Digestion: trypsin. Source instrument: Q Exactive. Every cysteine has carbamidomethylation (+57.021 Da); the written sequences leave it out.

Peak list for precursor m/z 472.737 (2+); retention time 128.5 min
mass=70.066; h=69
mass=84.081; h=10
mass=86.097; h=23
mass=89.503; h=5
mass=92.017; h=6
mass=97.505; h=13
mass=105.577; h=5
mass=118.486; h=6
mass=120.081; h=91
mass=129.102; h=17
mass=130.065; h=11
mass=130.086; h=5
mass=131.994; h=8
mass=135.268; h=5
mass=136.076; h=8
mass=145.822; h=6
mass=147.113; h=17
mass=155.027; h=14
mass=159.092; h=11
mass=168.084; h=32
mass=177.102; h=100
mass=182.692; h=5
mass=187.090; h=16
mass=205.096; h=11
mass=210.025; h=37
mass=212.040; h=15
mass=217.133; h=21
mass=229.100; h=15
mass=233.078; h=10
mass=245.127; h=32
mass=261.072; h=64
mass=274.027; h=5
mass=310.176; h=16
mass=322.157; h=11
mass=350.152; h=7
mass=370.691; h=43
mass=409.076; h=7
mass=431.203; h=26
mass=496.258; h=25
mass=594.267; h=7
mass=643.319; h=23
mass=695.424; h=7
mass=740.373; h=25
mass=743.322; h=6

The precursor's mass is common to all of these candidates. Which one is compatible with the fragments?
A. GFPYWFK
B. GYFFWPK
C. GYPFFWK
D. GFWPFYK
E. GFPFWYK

Candidate E, GFPFWYK. Number of matched b and y ions: 5 for A, 1 for B, 1 for C, 5 for D and 7 for E.

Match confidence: confident
Ion assignments:
70.066	Imm-P
84.081	Imm-K-NH3
120.081	Imm-F
129.102	y1-H2O
130.086	y1-NH3
136.076	Imm-Y
147.113	y1
159.092	Imm-W
177.102	a2
187.090	b2-H2O
205.096	b2
217.133	int FP-CO
245.127	int FP
310.176	y2
322.157	int WY-CO
350.152	int WY
370.691	y5 2+
431.203	b4-H2O
496.258	y3
594.267	int PFWY
643.319	y4
740.373	y5